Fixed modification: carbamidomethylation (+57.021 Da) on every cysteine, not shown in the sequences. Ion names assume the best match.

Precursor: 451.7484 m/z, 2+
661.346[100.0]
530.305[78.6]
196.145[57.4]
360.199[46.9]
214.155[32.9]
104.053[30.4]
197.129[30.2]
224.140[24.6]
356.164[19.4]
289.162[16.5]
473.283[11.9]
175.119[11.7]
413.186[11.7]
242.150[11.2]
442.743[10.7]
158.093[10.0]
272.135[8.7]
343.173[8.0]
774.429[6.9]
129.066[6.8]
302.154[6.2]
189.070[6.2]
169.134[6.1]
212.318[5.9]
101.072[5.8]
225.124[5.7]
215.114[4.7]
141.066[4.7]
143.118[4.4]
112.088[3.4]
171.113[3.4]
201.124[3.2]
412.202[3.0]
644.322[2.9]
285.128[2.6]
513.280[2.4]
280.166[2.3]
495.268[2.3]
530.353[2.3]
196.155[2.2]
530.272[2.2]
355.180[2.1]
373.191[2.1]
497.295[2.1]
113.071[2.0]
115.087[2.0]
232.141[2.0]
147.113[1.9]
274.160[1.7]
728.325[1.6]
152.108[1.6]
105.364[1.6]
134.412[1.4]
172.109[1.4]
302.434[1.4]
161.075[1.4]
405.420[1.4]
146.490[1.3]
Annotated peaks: y1 +R = 175.119, y2 +G = 232.141, y3 +G = 289.162, y4 +A = 360.199, y5 +L = 473.283, y6 +G = 530.305, y7 +M = 661.346, y8 +L = 774.429, b2 +QL = 242.150, b3 +M = 373.191, y1-NH3 = 158.093, y2-NH3 = 215.114, y3-NH3 = 272.135, y4-NH3 = 343.173, y6-NH3 = 513.280, y7-NH3 = 644.322, b2-H2O = 224.140, b2-NH3 = 225.124, b3-H2O = 355.180, b3-NH3 = 356.164, b4-H2O = 412.202, b4-NH3 = 413.186, a1 = 101.072, a2 = 214.155, precursor-H2O²⁺ = 442.743, AG internal = 129.066, GL-CO internal = 143.118, MG-CO internal = 161.075, GL internal = 171.113, MG internal = 189.070, LMG internal = 302.154, immonium M = 104.053, immonium R-NH3 = 112.088
Interpretation: QLMGLAGGR (prob. 99%)
PTMs: none
Elemental formula: C37H67N13O11S
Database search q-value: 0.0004
Protein: Histone deacetylase 4 (HDAC4, P56524)
Taxon: Homo sapiens
Observed mass: 901.482 Da
Residues the ladder does not order: none

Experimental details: organism=Homo sapiens. The protease used was trypsin. Fragmentation used: HCD.